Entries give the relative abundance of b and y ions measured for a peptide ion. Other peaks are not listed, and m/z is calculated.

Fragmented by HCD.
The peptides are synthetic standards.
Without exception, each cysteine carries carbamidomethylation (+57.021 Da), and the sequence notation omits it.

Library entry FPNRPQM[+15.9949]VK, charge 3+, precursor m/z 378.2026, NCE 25
147.113 / 3 "y1"
245.128 / 1 "b2"
246.181 / 1 "y2"
258.140 / 1 "b4++"
309.668 / 1 "y5++"
387.718 / 1 "y6++"
393.217 / 1 "y3"
444.213 / 1 "b7++"
444.740 / 18 "y7++"
493.266 / 100 "y8++"
515.273 / 1 "b4"
521.275 / 1 "y4"
618.328 / 1 "y5"
774.429 / 1 "y6"
887.419 / 1 "b7"
888.472 / 1 "y7"

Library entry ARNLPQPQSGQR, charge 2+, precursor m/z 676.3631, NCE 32
175.119 / 39 "y1"
228.146 / 15 "b2"
342.188 / 19 "b3"
360.199 / 4 "y3"
447.231 / 4 "y4"
449.230 / 12 "y8++"
455.272 / 21 "b4"
505.773 / 3 "y9++"
552.325 / 4 "b5"
672.342 / 49 "y6"
680.384 / 56 "b6"
800.401 / 3 "y7"
897.454 / 100 "y8"
905.495 / 16 "b8"
992.527 / 8 "b9"
1010.538 / 20 "y9"
1049.549 / 4 "b10"
1124.581 / 34 "y10"
1177.607 / 22 "b11"

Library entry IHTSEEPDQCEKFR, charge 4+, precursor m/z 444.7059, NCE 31
175.119 / 13 "y1"
251.150 / 29 "b2"
284.640 / 4 "b5++"
322.187 / 12 "y2"
352.198 / 10 "b3"
360.503 / 41 "y8+++"
370.181 / 2 "y5++"
434.211 / 17 "y6++"
439.230 / 10 "b4"
450.282 / 8 "y3"
491.724 / 35 "y7++"
540.251 / 100 "y8++"
568.273 / 24 "b5"
579.325 / 7 "y4"
697.315 / 8 "b6"
739.356 / 12 "y5"
867.414 / 7 "y6"
982.441 / 10 "y7"

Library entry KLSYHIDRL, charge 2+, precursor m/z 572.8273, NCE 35
132.102 / 19 "y1"
242.186 / 21 "b2"
288.203 / 26 "y2"
327.190 / 27 "y5++"
329.218 / 6 "b3"
403.230 / 13 "y3"
408.722 / 11 "y6++"
452.238 / 34 "y7++"
507.280 / 17 "b8++"
508.780 / 18 "y8++"
629.341 / 6 "b5"
653.373 / 39 "y5"
816.436 / 23 "y6"
903.468 / 100 "y7"
1016.552 / 45 "y8"

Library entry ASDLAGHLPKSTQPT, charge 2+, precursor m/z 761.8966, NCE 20
217.118 / 100 "y2"
274.103 / 9 "b3"
345.177 / 16 "y3"
458.225 / 12 "b5"
625.349 / 21 "y12++"
652.305 / 17 "b7"
653.841 / 65 "b13++"
702.367 / 17 "b14++"
758.404 / 52 "y7"
765.389 / 64 "b8"
871.488 / 27 "y8"
1065.569 / 11 "y10"
1306.675 / 77 "b13"

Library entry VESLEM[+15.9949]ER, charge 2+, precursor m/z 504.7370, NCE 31
175.119 / 8 "y1"
229.118 / 51 "b2"
290.623 / 1 "y4++"
304.162 / 5 "y2"
316.150 / 9 "b3"
347.165 / 5 "y5++"
390.681 / 2 "y6++"
451.197 / 13 "y3"
580.240 / 33 "y4"
693.324 / 16 "y5"
780.356 / 100 "y6"
909.398 / 21 "y7"

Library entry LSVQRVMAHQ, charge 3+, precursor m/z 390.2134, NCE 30
147.076 / 45 "y1"
201.123 / 12 "b2"
284.135 / 28 "y2"
355.172 / 10 "y3"
371.195 / 4 "y6++"
435.224 / 16 "y7++"
484.758 / 36 "y8++"
486.213 / 5 "y4"
528.274 / 100 "y9++"
584.352 / 1 "b5"
585.281 / 3 "y5"
741.382 / 4 "y6"
814.460 / 1 "b7"
869.441 / 7 "y7"
885.497 / 2 "b8"

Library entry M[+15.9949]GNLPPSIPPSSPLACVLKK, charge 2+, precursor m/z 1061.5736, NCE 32
147.113 / 10 "y1"
205.064 / 19 "b2"
319.107 / 24 "b3"
432.191 / 20 "b4"
648.871 / 12 "y12++"
826.413 / 15 "b8"
845.982 / 45 "y16++"
1199.682 / 9 "y11"
1296.734 / 100 "y12"
1593.903 / 10 "y15"
1690.956 / 20 "y16"

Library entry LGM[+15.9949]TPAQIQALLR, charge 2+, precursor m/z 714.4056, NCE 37
171.113 / 11 "b2"
175.119 / 50 "y1"
288.203 / 11 "y2"
318.148 / 17 "b3"
600.383 / 15 "y5"
713.467 / 18 "y6"
841.525 / 19 "y7"
912.562 / 28 "y8"
1009.615 / 100 "y9"
1110.663 / 18 "y10"

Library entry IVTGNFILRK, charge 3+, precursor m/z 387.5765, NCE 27
147.113 / 4 "y1"
213.160 / 12 "b2"
265.195 / 1 "y4++"
303.214 / 6 "y2"
314.207 / 1 "b3"
338.729 / 3 "y5++"
395.750 / 12 "y6++"
416.298 / 27 "y3"
424.261 / 21 "y7++"
474.785 / 100 "y8++"
485.272 / 1 "b5"
507.808 / 1 "b9++"
524.319 / 33 "y9++"
529.382 / 28 "y4"
632.340 / 1 "b6"
676.450 / 21 "y5"
790.493 / 11 "y6"
847.515 / 21 "y7"
948.562 / 6 "y8"

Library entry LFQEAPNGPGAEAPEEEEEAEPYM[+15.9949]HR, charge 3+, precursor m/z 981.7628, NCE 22
175.119 / 1 "y1"
230.110 / 1 "y3++"
261.160 / 5 "b2"
312.178 / 1 "y2"
360.168 / 2 "y5++"
389.218 / 10 "b3"
460.208 / 1 "y7++"
518.261 / 12 "b4"
524.729 / 1 "y8++"
589.298 / 32 "b5"
653.772 / 1 "y10++"
686.351 / 1 "b6"
719.329 / 10 "y5"
800.394 / 2 "b7"
831.341 / 8 "y13++"
848.372 / 3 "y6"
857.415 / 3 "b8"
866.860 / 4 "y14++"
919.409 / 2 "y7"
931.381 / 4 "y15++"
966.899 / 1 "y16++"
1043.937 / 10 "y18++"
1048.452 / 1 "y8"
1072.447 / 8 "y19++"
1082.526 / 1 "b11"
1129.469 / 3 "y20++"
1177.494 / 2 "y9"
1177.995 / 100 "y21++"
1211.569 / 1 "b12"
1213.514 / 16 "y22++"
1278.035 / 8 "y23++"
1282.606 / 2 "b13"
1342.064 / 2 "y24++"
1661.675 / 1 "y13"